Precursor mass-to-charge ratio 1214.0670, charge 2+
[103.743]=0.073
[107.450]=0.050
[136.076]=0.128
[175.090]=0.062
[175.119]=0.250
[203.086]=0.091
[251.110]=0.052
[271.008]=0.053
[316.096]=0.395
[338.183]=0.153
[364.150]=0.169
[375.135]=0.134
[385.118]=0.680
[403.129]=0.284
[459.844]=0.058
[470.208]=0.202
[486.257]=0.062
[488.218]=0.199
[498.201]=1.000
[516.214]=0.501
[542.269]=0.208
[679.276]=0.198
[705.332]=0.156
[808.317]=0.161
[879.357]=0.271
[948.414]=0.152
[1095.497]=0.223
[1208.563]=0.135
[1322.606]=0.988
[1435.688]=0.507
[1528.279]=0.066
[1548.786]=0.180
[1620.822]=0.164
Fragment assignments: b5-18 = 498.201 | y10 = 1322.606 | b4-18 = 385.118 | y11 = 1435.688 | b5 = 516.214 | b3 = 316.096 | b4 = 403.129 | b8 = 879.357 | y1 = 175.119 | y8 = 1095.497 | y4 = 542.269 | a5 = 488.218 | b6 = 679.276 | y12 = 1548.786 | YEA internal = 364.150 | b7 = 808.317 | y5 = 705.332 | y2 = 338.183 | y7 = 948.414 | y9 = 1208.563 | a4 = 375.135 | immonium Y = 136.076
Assignment: [-17.0265]-QGM[+15.9949]SLYEALINLFNEYGFYR
Assignment confidence: firm, 99%
Modified residues: cyclisation to pyroglutamate on the N-terminus and oxidation on M3 | Formula: C113H159N25O33S | Monoisotopic mass: 2426.1253 Da | Precursor neutral mass: 2426.119 Da | Residues the ladder does not order: Q1-M3, N14-E15, G17-F18

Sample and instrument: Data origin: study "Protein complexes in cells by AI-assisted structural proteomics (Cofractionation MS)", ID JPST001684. Sample from Bacillus subtilis subsp. subtilis str. 168. The sample: strain: 168. For digestion, trypsin was used. Instrument used: Q Exactive.